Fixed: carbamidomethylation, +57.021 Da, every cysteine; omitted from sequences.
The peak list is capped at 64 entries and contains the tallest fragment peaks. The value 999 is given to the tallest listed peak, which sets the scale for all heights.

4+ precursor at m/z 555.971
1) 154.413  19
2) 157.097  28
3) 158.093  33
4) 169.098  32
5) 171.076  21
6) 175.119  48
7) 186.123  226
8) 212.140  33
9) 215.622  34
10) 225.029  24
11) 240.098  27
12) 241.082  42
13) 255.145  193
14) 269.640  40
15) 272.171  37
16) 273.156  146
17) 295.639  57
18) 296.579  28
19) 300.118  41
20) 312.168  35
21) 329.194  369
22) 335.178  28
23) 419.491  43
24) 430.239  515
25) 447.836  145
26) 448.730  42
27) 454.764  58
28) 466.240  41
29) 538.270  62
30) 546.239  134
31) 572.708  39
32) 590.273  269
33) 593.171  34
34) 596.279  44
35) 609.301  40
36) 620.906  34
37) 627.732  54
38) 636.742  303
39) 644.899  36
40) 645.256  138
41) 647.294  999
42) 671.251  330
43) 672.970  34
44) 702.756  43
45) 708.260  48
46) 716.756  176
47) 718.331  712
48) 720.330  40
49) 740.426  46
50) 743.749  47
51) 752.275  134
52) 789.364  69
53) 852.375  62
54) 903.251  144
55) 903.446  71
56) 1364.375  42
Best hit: GKSPSDCCHN(+0.98)QCAAGCTGPR 85%; alternatively GKSPSDCCHNQ(+0.98)CAAGCTGPR 15%
Modifications: deamidation on N10; Calculated mass: 2219.8565 Da; Intensity explained: 69%; Precursor neutral mass: 2219.855 Da; Residues whose order the peaks leave open: G1-K2, P4-N10
Peak labels, assuming the first: y6 (647.294) | y7 (718.331) | y4 (430.239) | y3 (329.194) | b11++ (636.742) | y5 (590.273) | b2 (186.123) | b3-H2O (255.145) | b12++ (716.756) | b3 (273.156) | b13++ (752.275) | y8 (789.364) | y5++ (295.639) | b11-H2O++ (627.732) | y1 (175.119) | int(PSD) (300.118) | b10++ (572.708) | y2 (272.171) | y3-NH3 (312.168) | y4++ (215.622) | y1-NH3 (158.093) | b2-NH3 (169.098)

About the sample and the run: The sample analysed here came from Homo sapiens. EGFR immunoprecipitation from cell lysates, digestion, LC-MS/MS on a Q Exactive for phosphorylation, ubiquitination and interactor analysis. Experimental condition: material: cells; extract: EGFR immunoprecipitate; method: AP-MS, Q Exactive. Protease for the digest: trypsin. Which fragmentation method? HCD.